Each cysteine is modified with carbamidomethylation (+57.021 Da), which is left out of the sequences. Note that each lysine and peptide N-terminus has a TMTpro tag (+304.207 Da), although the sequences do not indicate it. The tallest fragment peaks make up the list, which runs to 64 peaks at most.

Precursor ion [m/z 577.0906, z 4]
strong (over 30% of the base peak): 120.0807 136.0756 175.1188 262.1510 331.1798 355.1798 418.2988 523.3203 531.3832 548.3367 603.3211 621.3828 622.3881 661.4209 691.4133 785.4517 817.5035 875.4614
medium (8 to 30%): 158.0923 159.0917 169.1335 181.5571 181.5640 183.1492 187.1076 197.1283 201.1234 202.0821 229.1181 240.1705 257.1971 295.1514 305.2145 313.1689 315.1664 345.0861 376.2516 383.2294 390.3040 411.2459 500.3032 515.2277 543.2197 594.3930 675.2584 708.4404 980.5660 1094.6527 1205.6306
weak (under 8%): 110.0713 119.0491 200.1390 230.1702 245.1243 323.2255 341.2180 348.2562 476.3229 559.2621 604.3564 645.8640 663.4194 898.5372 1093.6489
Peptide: AFVYLSNLLYPVPLVHR, 0.99
Elemental formula: C106[13C]7H174N24[15N]2O25 | Precursor mass error: +0.6 ppm | Explained intensity: 38% | Bonds covered: 11 of 16 | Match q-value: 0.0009 | Source protein: Kinesin-like protein KIF1A (KIF1A, Q12756) | Order not shown by the fragments: S6-L8, P11-V12, P13-L14, V15-H16
Assignments: imm(H) 110.0713, imm(F) 120.0807, imm(Y) 136.0756, y1-NH3 158.0923, y1 175.1188, y2-NH3 295.1514, intact tag 305.2145, internal-LSN 315.1664, internal-NLL 341.2180, a1 348.2562, b1 376.2516, y3 411.2459, b2 523.3203, a3 594.3930, y5-NH3 604.3564, y5 621.3828, b3 622.3881, b4 785.4517, y7 817.5035, b5 898.5372, y8 980.5660, y9 1093.6489, y9 M+1 1094.6527

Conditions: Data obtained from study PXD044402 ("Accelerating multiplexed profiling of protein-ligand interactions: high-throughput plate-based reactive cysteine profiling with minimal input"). Organism of origin: Homo sapiens. Conditions of this sample: strain: HEK293T; material: cell lysate; extract: DBIA-labelled cysteine peptides, streptavidin enrichment. The enzyme used for digestion was trypsin. MS2 spectra: HCD, acquired on Orbitrap Eclipse.